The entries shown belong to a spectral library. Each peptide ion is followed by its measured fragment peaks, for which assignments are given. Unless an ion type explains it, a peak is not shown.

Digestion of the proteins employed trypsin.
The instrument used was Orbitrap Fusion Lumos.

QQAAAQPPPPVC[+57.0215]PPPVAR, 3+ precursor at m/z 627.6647
167.117	2	int. PP-CO
169.133	1	int. PV-CO
175.118	2	y1
195.112	3	int. PP
197.128	1	int. PV
200.102	2	int. QA
239.113	2	b2-H2O
240.097	3	b2-NH3
257.124	3	b2
271.139	2	int. QAA
294.181	2	int. PPV
310.151	1	b3-H2O
311.134	10	b3-NH3
328.161	3	b3
342.177	2	int. QAAA
357.159	2	int. PVC[+57.0215]
381.188	2	b4-H2O
382.172	10	b4-NH3
391.233	3	int. PPPV
398.710	1	y7^2+
399.199	4	b4
442.276	3	y4
452.225	4	b5-H2O
453.210	8	b5-NH3
470.234	9	b5
488.283	6	int. PPPPV
522.299	2	y5-NH3
539.329	14	y5
551.264	2	int. PPPVC[+57.0215]
570.296	2	a6
580.283	13	b6-H2O
598.294	42	b6
619.355	4	y6-NH3
636.382	48	y6
648.316	2	int. PPPPVC[+57.0215]
678.322	1	b7-NH3
695.346	15	b7
779.389	2	y7-NH3
792.402	5	b8
796.413	25	y7
895.480	10	y8
975.504	1	y9-NH3
992.532	56	y9
1072.561	4	y10-NH3
1089.581	100	y10
1186.633	35	y11
1283.692	18	y12
Confidence in the match: very high

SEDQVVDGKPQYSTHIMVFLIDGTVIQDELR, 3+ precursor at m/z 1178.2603
175.119	24	y1
217.082	16	b2
288.204	11	y2
332.109	9	b3
343.161	9	int. DQV
417.247	14	y3
460.170	29	b4
541.234	9	b5-H2O
559.239	14	b5
872.477	9	y7
958.456	27	b9
973.527	10	y8
1030.557	100	y9
1081.515	8	b19^2+
1127.564	13	y10-H2O
1145.587	61	y10
1258.667	45	y11
1371.749	25	y12
1429.704	9	y25-NH3^2+
1518.820	69	y13
1534.707	9	b14
1617.869	28	y14
1671.771	32	b15
1748.943	48	y15
1784.864	16	b16
Confidence in the match: very high

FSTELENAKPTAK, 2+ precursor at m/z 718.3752
129.102	22	y1-H2O
130.086	5	y1-NH3
147.113	11	y1
200.139	9	y2-H2O
203.103	10	int. TE-CO
207.113	22	a2
213.087	8	int. TE-H2O
215.139	7	int. EL-CO
217.097	16	b2-H2O
218.150	15	y2
231.098	21	int. TE
235.108	13	b2
243.134	12	int. EL
244.093	4	int. EN
252.135	7	int. PTA-H2O
270.145	7	int. PTA
314.182	4	int. NAK
315.130	6	int. ENA
318.143	28	b3-H2O
319.198	10	y3
326.173	4	int. TEL-H2O
344.182	6	int. TEL
357.177	9	int. LEN
398.241	21	y4-H2O
416.251	100	y4
428.215	7	int. LENA
431.215	4	int. STEL
437.203	5	a4
447.187	8	b4-H2O
465.198	8	b4
526.334	4	y5-H2O
544.345	19	y5
615.383	13	y6
729.427	34	y7
858.467	45	y8
954.525	6	y9-NH3
971.551	42	y9
1082.577	4	y10-H2O
1100.590	23	y10
1183.627	5	y11-H2O
1201.648	22	y11
1288.684	12	y12
Confidence in the match: very high

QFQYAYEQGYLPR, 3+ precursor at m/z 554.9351
175.119	7	y1
207.113	4	int. YA-CO
235.108	4	int. YA
248.139	3	a2
255.145	17	y2-NH3
258.121	3	b2-H2O
259.108	5	b2-NH3
265.118	3	int. YE-CO
272.171	29	y2
276.134	9	b2
292.129	5	int. QY
293.113	7	int. YE
349.151	3	int. QGY
363.166	10	int. QYA
368.229	3	y3-NH3
385.255	19	y3
386.182	6	b3-H2O
387.167	24	b3-NH3
404.193	15	b3
421.173	2	int. YEQ
439.197	4	int. FQY
510.234	6	int. FQYA
548.319	21	y4
549.243	7	b4-H2O
550.233	13	b4-NH3
567.256	11	b4
605.340	100	y5
610.297	3	a5
620.282	11	b5-H2O
621.272	13	b5-NH3
638.292	19	b5
716.373	28	y6-NH3
733.395	53	y6
783.344	4	b6-H2O
784.337	5	b6-NH3
801.356	6	b6
844.430	8	y7-H2O
845.422	9	y7-NH3
862.440	22	y7
1008.478	3	y8-NH3
1025.504	8	y8
Confidence in the match: very high

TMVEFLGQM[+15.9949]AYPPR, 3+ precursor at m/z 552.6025
175.118	26	y1
201.123	14	int. VE-CO
205.100	42	a2
229.119	21	int. VE
233.095	33	b2
249.124	6	int. EF-CO
272.172	20	y2
277.119	6	int. EF
332.164	7	b3
351.213	5	y3-H2O
352.199	16	y3-NH3
369.225	100	y3
376.186	9	int. VEF
461.207	8	b4
532.287	55	y4
603.325	66	y5
608.274	9	b5
686.360	33	y6-CH4SO
721.354	5	b6
750.361	21	y6
814.418	7	y7-CH4SO
871.440	31	y8-CH4SO
906.441	5	b8
918.417	8	y8-NH3
935.441	21	y8
984.521	12	y9-CH4SO
1048.529	6	y9
1131.596	8	y10-CH4SO
1405.692	15	y12-H2O
Confidence in the match: very high

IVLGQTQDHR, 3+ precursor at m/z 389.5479
158.093	7	y1-NH3
171.113	9	int. LG
175.119	58	y1
185.165	64	a2
213.160	15	b2
294.168	4	y2-H2O
295.152	6	y2-NH3
312.179	100	y2
427.205	13	y3
537.255	8	y4-H2O
555.266	17	y4
639.288	4	y5-NH3
656.312	59	y5
784.371	9	y6
823.381	9	y7-H2O
824.368	18	y7-NH3
841.393	70	y7
954.474	5	y8
Confidence in the match: very high